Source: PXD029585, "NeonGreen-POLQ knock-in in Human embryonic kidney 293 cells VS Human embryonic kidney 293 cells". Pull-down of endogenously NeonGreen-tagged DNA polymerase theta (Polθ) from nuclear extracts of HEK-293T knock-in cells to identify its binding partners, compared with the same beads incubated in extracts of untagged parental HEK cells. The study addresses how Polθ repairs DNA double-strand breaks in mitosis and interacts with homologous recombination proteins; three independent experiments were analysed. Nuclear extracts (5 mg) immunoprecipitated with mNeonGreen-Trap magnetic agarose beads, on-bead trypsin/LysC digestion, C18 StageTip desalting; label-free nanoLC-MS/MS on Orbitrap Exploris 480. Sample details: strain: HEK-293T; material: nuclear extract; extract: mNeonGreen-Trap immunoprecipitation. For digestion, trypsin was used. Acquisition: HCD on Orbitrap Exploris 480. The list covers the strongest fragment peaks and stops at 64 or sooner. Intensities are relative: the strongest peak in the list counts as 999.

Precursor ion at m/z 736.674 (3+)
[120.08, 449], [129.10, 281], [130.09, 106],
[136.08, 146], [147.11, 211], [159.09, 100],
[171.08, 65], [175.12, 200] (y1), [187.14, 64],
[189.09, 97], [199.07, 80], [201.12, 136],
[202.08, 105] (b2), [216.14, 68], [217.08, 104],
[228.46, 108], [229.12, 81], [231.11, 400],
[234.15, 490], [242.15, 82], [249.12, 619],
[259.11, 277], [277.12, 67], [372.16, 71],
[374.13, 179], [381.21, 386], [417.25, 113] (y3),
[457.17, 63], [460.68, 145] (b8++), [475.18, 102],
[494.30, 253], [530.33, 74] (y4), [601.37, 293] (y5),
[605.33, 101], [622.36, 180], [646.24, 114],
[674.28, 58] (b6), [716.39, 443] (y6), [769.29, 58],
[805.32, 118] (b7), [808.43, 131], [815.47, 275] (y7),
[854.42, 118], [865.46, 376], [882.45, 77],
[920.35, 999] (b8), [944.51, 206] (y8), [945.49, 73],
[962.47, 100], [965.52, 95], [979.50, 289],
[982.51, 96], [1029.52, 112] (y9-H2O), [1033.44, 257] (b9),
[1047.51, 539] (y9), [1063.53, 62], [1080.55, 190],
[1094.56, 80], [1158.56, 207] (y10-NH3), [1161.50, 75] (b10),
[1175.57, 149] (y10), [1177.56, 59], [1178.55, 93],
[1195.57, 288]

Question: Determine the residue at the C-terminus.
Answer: Arginine (R).

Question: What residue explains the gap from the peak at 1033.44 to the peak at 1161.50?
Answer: The distance between the peaks is 128.06, which fits the residue mass of glutamine (Q), 128.06.

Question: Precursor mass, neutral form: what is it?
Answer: Subtract 1.00728 from the m/z and multiply the result by 3: 2207.000 Da.

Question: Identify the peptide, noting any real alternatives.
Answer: SNDRNSMDIQCEVDALLER
Assignment confidence: near certain
Other contenders: -
Likely co-fragmented peptide: EFDTNGWQLFSK/2 at m/z 736.35, with 147.11 [y1], 234.15 [y2], 277.12 [b2], 381.21 [y3], 494.30 [y4], 622.36 [y5], 808.43 [y6], 865.46 [y7], 979.50 [y8], 1080.55 [y9], 1195.57 [y10]